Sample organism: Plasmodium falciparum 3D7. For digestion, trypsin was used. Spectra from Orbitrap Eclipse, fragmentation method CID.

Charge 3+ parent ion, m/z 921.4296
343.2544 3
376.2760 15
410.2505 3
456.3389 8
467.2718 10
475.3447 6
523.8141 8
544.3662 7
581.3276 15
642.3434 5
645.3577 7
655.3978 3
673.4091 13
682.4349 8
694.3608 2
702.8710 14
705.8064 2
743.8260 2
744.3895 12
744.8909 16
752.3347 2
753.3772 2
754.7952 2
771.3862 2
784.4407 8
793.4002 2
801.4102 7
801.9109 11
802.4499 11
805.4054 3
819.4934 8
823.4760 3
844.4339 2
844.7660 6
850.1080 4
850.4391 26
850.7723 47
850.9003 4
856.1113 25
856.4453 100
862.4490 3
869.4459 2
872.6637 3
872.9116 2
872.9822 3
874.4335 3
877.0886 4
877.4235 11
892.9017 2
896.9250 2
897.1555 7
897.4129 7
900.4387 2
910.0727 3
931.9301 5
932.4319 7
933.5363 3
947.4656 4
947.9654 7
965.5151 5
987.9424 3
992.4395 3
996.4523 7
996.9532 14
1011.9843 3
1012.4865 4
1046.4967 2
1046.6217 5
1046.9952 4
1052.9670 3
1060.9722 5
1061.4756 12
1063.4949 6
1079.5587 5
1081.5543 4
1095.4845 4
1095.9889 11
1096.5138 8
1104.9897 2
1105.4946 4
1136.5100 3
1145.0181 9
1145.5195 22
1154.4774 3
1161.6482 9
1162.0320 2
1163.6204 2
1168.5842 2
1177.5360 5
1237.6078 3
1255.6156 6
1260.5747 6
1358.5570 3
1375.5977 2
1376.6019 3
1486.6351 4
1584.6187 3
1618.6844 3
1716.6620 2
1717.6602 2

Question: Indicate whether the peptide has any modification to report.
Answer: Yep: a TMT 6/10/11-plex tag on the N-terminus, phosphorylation on T11, phosphorylation on S16 and a TMT 6/10/11-plex tag on K18.

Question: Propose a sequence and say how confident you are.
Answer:
1) [+229.1629]-ILPEHNIDQDT[+79.9663]NYEES[+79.9663]VK[+229.1629] (0.99)

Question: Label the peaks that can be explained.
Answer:
y1 376.28
y2 475.34
y3 642.34
y4 771.39
y6 1063.49
y7 1177.54
y8 1358.56
y11 1716.66
b1 343.25
b2 456.34
b4 682.43
b5 819.49
b5(2+) 410.25
b6 933.54
b6(2+) 467.27
b7 1046.62
b7(2+) 523.81
b8 1161.65
b8(2+) 581.33
b9(2+) 645.36
b10(2+) 702.87
b13(2+) 931.93
b14(2+) 996.45
b15(2+) 1060.97
y3-98 544.37
y4-98 673.41
y4-18 753.38
y5-98 802.45
y6-98 965.52
y7-98 1079.56
y8-98 1260.57
y9-98 1375.60
y10-17 1584.62
y10-98(2+) 752.33
y11-98 1618.68
y16-98(2+) 1104.99
b10-17(2+) 694.36
b11-98(2+) 744.39
b12-98(2+) 801.41
b14-98(2+) 947.47
b14-17(2+) 987.94
b15-98(2+) 1011.98
b16-98(2+) 1095.48
b17-98(2+) 1145.02
b11-98(2+) isotope 744.89
b12-98(2+) isotope 801.91
b13(2+) isotope 932.43
b14-98(2+) isotope 947.97
b14(2+) isotope 996.95
b15-98(2+) isotope 1012.49
b15(2+) isotope 1061.48
b16-98(2+) isotope 1095.99
y16-98(2+) isotope 1105.49
b17-98(2+) isotope 1145.52
y9-98 isotope 1376.60
y11 isotope 1717.66

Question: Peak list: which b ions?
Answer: b1, b2, b4, b5, b6, b7, b8, b9, b10, b13, b14 and b15.

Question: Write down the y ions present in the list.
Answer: y1, y2, y3, y4, y6, y7, y8 and y11.